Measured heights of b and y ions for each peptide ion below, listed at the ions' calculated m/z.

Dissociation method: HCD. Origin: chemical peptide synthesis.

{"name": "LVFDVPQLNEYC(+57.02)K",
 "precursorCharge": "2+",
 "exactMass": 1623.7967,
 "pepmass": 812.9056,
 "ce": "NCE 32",
 "peaks": [[147.113, 2, "y1"], [213.160, 40, "b2"], [307.143, 7, "y2"], [360.228, 3, "b3"], [470.207, 7, "y3"], [475.255, 30, "b4"], [526.247, 18, "y8(2+)"], [574.324, 3, "b5"], [575.782, 2, "y9(2+)"], [599.249, 5, "y4"], [713.292, 13, "y5"], [826.376, 12, "y6"], [954.435, 4, "y7"], [1051.488, 100, "y8"], [1150.556, 8, "y9"], [1265.583, 7, "y10"], [1412.651, 11, "y11"]]}

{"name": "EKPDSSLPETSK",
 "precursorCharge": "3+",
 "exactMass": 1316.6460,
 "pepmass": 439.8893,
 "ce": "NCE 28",
 "peaks": [[147.113, 3, "y1"], [234.145, 3, "y2"], [258.145, 2, "b2"], [281.148, 54, "y5(2+)"], [322.648, 1, "b6(2+)"], [335.193, 13, "y3"], [337.690, 1, "y6(2+)"], [464.235, 8, "y4"], [470.225, 2, "b4"], [492.238, 1, "b9(2+)"], [530.761, 1, "y10(2+)"], [557.257, 1, "b5"], [561.288, 100, "y5"], [586.278, 1, "b11(2+)"], [594.809, 1, "y11(2+)"], [644.289, 20, "b6"], [674.372, 3, "y6"], [757.373, 3, "b7"], [761.404, 1, "y7"], [848.436, 1, "y8"], [963.463, 1, "y9"]]}

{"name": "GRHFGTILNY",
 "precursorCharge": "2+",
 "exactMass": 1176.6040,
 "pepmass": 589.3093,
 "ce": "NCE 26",
 "peaks": [[182.081, 14, "y1"], [214.130, 3, "b2"], [296.124, 42, "y2"], [328.667, 7, "b6(2+)"], [351.189, 5, "b3"], [385.209, 33, "b7(2+)"], [409.208, 11, "y3"], [441.751, 44, "b8(2+)"], [498.257, 12, "b4"], [498.772, 100, "b9(2+)"], [522.292, 2, "y4"], [555.279, 4, "b5"], [656.326, 14, "b6"], [680.361, 1, "y6"], [769.410, 47, "b7"], [827.430, 2, "y7"], [882.494, 73, "b8"], [964.489, 3, "y8"], [996.537, 12, "b9"]]}

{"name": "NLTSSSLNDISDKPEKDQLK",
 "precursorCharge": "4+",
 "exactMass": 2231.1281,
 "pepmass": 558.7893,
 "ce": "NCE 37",
 "peaks": [[147.113, 31, "y1"], [228.134, 100, "b2"], [260.197, 7, "y2"], [329.182, 7, "b3"], [388.255, 5, "y3"], [429.240, 7, "y7(2+)"], [493.287, 10, "y8(2+)"], [503.282, 7, "y4"], [550.801, 4, "y9(2+)"], [594.317, 26, "y10(2+)"], [631.377, 6, "y5"], [635.325, 4, "y17(3+)"], [650.859, 13, "y11(2+)"], [708.372, 11, "y12(2+)"], [760.420, 4, "y6"], [765.394, 12, "y13(2+)"], [857.473, 34, "y7"], [865.452, 6, "y15(2+)"], [952.484, 4, "y17(2+)"], [985.568, 5, "y8"], [1187.627, 7, "y10"]]}

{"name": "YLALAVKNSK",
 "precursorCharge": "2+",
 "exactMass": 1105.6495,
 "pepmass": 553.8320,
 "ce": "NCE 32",
 "peaks": [[147.113, 4, "y1"], [234.145, 4, "y2"], [277.155, 100, "b2"], [288.179, 1, "y5(2+)"], [323.698, 7, "y6(2+)"], [348.188, 85, "y3"], [348.192, 85, "b3"], [380.240, 16, "y7(2+)"], [380.242, 16, "b7(2+)"], [415.758, 46, "y8(2+)"], [437.263, 1, "b8(2+)"], [461.276, 4, "b4"], [472.300, 25, "y9(2+)"], [476.283, 27, "y4"], [532.313, 3, "b5"], [575.351, 28, "y5"], [631.381, 2, "b6"], [646.388, 59, "y6"], [759.472, 35, "y7"], [759.476, 35, "b7"], [830.509, 85, "y8"], [873.519, 1, "b8"], [943.594, 7, "y9"]]}

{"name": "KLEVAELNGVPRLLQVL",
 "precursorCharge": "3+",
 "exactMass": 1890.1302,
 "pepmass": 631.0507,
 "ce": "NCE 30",
 "peaks": [[132.102, 30, "y1"], [231.170, 22, "y2"], [242.186, 3, "b2"], [371.229, 5, "b3"], [419.779, 4, "y7(2+)"], [449.256, 3, "b8(2+)"], [470.297, 5, "b4"], [477.766, 19, "b9(2+)"], [541.334, 6, "b5"], [670.377, 16, "b6"], [710.420, 9, "b13(2+)"], [766.962, 20, "b14(2+)"], [783.461, 12, "b7"], [830.991, 100, "b15(2+)"], [838.551, 77, "y7"], [880.525, 35, "b16(2+)"], [897.504, 3, "b8"], [954.525, 44, "b9"], [994.641, 4, "y9"], [1053.594, 6, "b10"]]}